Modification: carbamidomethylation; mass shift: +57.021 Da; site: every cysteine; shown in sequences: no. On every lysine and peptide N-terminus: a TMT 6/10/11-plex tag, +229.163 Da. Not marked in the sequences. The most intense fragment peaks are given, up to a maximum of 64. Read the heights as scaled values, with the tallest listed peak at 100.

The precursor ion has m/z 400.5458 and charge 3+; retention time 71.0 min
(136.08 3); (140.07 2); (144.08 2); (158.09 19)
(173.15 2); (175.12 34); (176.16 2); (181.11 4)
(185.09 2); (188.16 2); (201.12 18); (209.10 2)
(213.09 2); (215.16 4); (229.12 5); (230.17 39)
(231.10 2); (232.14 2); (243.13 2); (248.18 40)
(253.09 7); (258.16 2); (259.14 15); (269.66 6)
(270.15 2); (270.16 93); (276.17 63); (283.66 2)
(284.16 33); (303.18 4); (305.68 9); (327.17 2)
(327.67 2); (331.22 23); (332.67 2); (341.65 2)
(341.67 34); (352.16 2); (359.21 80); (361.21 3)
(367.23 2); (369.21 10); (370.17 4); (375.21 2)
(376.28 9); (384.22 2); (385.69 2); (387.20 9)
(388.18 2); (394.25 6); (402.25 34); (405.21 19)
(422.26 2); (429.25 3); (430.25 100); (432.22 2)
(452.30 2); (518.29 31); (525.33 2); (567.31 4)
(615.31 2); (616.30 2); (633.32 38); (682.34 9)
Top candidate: EAHDIETR
Reliability: 99%
Modifications: only the fixed ones | Mass error: +0.9 ppm | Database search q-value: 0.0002 | Protein match: PX domain-containing protein 1 (PXDC1, Q5TGL8) | Taxon: Homo sapiens
Annotation:
- y1-NH3, 158.09
- y1, 175.12
- int. AH-CO, 181.11
- int. DI-CO, 201.12
- int. AH, 209.10
- int. ET-H2O, 213.09
- int. DI, 229.12
- intact tag, 230.17
- int. ET, 231.10
- int. IE, 243.13
- int. HD, 253.09
- y2-H2O, 258.16
- y2-NH3, 259.14
- y2, 276.17
- b3++, 284.16
- a1, 331.22
- b4-H2O++, 332.67
- b4++, 341.67
- b1, 359.21
- y6++, 385.69
- y3-H2O, 387.20
- y3-NH3, 388.18
- a2, 402.25
- y3, 405.21
- b2, 430.25
- y4, 518.29
- b3, 567.31
- y5-H2O, 615.31
- y5-NH3, 616.30
- y5, 633.32
- b4, 682.34

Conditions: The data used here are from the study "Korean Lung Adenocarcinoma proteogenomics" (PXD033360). The sample was sourced from Homo sapiens. Digestion was done with trypsin. Instrument and fragmentation method: Q Exactive, HCD.